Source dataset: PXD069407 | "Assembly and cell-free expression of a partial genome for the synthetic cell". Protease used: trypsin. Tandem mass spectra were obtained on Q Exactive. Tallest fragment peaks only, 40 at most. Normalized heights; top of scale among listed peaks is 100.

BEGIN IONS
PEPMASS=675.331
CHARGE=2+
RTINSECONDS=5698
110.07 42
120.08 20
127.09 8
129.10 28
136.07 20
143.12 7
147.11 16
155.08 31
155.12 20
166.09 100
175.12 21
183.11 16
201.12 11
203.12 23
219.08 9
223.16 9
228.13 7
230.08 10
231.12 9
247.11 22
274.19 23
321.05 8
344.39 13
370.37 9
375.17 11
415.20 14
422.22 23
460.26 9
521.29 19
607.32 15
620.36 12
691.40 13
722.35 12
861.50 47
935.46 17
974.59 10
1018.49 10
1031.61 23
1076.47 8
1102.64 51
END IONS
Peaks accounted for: 155.08 -> b2 | 274.19 -> y2 | 175.12 -> y1 | 120.08 -> immonium F | 935.46 -> y8 | 607.32 -> y5 | 415.20 -> b4 | 722.35 -> y6 | 375.17 -> int LM[+15.9949]N | 1018.49 -> y9-CH4SO | 460.26 -> y4 | 1076.47 -> b10 | 127.09 -> a2
Top hit: PGLM[+15.9949]NVDFADVR
Match confidence: 0.98
Alternatives: none close
Modifications: oxidation on M4; Chemical formula: C58H92N16O19S; Share of listed intensity explained: 26%; Bond coverage: 7 of 11; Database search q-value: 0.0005; Observed mass: 1348.647 Da; Order not fixed by the main ion series: P1-G2, L3-M4, N5-V6, A9-D10